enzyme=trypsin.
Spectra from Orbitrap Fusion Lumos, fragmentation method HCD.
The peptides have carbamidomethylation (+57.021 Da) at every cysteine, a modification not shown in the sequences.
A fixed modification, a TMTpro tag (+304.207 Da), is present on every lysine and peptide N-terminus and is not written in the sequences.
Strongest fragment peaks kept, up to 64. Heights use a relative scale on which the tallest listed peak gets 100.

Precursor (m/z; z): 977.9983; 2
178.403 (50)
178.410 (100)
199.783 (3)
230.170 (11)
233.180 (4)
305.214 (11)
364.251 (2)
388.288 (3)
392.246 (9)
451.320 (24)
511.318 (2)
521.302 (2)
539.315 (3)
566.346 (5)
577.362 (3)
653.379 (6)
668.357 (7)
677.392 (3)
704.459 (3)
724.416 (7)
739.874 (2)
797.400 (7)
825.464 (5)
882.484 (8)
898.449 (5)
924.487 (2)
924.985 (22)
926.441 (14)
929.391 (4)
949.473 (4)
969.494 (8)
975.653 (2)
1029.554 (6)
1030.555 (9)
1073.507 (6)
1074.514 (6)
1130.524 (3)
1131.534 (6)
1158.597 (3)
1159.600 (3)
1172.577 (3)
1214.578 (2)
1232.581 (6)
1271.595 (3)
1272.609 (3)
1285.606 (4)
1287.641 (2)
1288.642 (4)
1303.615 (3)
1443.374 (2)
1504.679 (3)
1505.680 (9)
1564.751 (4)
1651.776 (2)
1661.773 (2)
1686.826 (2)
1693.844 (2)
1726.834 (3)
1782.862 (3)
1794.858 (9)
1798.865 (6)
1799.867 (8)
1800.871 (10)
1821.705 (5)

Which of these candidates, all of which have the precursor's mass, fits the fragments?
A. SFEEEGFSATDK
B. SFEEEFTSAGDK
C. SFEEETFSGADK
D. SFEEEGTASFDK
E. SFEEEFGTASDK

E (SFEEEFGTASDK). Totals of matched b and y ions: 13 for A, 13 for B, 11 for C, 11 for D and 17 for E.

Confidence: 0.99
Identified fragments: 451.320 = y(1), 926.441 = b(5), 305.214 = cleaved tag, 392.246 = b(1), 969.494 = p-NH3 2+, 882.484 = y(6), 668.357 = b(3), 724.416 = y(4), 797.400 = b(4), 653.379 = y(3), 1074.514 = b(6) 13C, 1029.554 = y(7), 1073.507 = b(6), 566.346 = y(2), 898.449 = a(5), 825.464 = y(5), 1159.600 = y(8) 13C, 539.315 = b(2), 1158.597 = y(8), 1504.679 = b(11), 1130.524 = b(7), 1287.641 = y(9), 511.318 = a(2), 521.302 = b(2)-H2O, 364.251 = a(1)